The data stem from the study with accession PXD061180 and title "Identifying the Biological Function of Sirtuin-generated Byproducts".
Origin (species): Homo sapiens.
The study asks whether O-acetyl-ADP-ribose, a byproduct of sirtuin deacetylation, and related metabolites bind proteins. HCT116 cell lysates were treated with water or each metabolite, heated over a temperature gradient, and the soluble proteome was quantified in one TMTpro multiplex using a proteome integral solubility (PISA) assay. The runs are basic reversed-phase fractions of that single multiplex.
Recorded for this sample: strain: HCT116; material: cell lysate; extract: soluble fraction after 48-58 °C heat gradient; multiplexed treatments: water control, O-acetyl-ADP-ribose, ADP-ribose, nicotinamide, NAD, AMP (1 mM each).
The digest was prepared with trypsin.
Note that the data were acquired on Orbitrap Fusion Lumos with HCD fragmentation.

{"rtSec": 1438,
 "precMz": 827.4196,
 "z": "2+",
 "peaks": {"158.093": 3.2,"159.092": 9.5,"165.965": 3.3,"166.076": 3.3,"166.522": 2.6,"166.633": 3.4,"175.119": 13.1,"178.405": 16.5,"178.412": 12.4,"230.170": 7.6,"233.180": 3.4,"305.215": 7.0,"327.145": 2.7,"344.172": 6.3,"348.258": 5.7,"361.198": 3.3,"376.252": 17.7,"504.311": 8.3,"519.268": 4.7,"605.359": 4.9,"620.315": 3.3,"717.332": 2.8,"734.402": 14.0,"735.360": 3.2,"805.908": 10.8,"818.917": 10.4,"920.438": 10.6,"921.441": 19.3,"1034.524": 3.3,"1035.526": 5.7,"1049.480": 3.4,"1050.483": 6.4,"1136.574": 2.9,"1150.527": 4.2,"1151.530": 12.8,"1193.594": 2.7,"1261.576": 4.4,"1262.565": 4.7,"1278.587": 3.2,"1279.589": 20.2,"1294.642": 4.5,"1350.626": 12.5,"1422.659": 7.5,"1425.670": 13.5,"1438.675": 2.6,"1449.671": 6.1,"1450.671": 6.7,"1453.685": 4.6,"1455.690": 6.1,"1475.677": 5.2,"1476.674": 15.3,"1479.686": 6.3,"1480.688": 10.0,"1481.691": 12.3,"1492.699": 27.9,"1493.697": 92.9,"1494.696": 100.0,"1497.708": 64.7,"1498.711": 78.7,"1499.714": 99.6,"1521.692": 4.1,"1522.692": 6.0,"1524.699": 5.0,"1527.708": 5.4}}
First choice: [TMTpro]-AQTEWNTGTWR
Estimated confidence: very strong
Error: +0.9 ppm
Matched intensity: 15%
Bonds covered: 8 of 10
Source protein: Secretory carrier-associated membrane protein 4 (SCAMP4, Q969E2)
Residues: 186-196
Protein's organism: Homo sapiens
Neutral mass: 1652.825 Da
Fragment ions:
m/z 376.25: b1
m/z 734.40: b4
m/z 175.12: y1
m/z 920.44: y7
m/z 159.09: imm W
m/z 504.31: b2
m/z 305.22: intact tag
m/z 344.17: y2-NH3
m/z 348.26: a1
m/z 605.36: b3
m/z 519.27: y4
m/z 1150.53: y9
m/z 1049.48: y8
m/z 1034.52: b6
m/z 361.20: y2
m/z 620.32: y5
m/z 158.09: y1-NH3
m/z 1278.59: y10
m/z 717.33: y6-NH3